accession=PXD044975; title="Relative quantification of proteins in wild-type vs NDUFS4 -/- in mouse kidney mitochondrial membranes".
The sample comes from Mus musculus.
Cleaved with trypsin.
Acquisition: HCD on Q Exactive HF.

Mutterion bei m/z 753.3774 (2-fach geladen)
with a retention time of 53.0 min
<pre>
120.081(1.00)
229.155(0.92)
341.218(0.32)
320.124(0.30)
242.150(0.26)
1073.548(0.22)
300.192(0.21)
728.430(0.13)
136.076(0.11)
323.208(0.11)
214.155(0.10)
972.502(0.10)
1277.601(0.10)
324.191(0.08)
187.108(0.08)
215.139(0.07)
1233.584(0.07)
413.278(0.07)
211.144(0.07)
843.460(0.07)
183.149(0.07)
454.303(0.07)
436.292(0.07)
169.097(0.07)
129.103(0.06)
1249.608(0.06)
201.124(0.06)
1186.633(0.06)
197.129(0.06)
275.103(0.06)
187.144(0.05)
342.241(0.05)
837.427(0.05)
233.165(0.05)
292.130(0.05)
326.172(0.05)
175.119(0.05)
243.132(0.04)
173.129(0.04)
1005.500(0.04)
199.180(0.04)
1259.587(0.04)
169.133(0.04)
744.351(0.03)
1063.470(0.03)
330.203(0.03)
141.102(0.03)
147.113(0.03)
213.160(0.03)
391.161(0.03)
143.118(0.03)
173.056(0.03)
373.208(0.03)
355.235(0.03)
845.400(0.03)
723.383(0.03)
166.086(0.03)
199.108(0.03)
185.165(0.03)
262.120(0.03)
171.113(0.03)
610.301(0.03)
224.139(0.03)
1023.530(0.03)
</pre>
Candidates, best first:
  DGFLTEDERLTPL (prob. 99%)
PTMs: none | Precursor error: -0.5 ppm | Intensity explained: 55% | Observed mass: 1504.740 Da
Labelled peaks: 120.081 immonium F | 171.113 internal TP-CO | 173.056 b2 | 187.144 internal LT-CO | 197.129 internal LT-H2O | 199.108 internal TP | 211.144 y2-H2O | 215.139 internal LT | 229.155 y2 | 292.130 a3 | 320.124 b3 | 330.203 y3 | 728.430 y6 | 843.460 y7 | 972.502 y8 | 1063.470 b9 | 1073.548 y9 | 1186.633 y10 | 1249.608 a11 | 1259.587 b11-H2O | 1277.601 b11